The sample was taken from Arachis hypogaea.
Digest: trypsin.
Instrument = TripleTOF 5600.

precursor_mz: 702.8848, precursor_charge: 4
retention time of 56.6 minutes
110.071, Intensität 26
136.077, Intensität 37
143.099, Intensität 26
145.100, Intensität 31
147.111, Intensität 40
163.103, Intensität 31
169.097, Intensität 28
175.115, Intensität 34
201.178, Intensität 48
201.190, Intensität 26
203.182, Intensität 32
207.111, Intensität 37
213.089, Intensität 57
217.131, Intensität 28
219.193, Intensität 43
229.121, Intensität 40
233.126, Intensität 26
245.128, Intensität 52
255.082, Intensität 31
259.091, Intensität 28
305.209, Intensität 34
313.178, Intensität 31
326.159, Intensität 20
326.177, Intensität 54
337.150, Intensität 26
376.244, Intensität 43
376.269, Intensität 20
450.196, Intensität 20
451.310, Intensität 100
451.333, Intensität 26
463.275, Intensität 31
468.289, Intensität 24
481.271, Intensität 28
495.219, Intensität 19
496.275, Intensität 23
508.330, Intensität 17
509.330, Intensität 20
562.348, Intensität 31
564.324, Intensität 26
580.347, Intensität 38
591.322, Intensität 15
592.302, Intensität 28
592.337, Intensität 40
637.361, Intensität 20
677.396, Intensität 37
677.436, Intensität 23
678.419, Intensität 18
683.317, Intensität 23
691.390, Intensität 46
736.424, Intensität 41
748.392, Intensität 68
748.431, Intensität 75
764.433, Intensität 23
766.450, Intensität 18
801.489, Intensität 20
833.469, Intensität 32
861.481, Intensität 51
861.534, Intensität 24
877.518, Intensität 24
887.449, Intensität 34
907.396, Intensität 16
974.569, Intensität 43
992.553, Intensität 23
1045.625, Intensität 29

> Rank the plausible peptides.
[+304.2054]-ASEVGLLAPDLVAYLDISPEK[+304.2054] (0.99)

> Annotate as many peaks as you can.
136.077 → imm Y
305.209 → tag ion
376.244 → b1
451.310 → y1
463.275 → b2
562.348 → y2-18
564.324 → a3
580.347 → y2
677.396 → y3
691.390 → b4
748.392 → b5
764.433 → y4
861.481 → b6
877.518 → y5
974.569 → b7
992.553 → y6

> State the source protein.
Thymidylate kinase (Ahy_B02g060880, A0A445AJI4), residues 170 to 190; number of other genes with the same peptide: 1.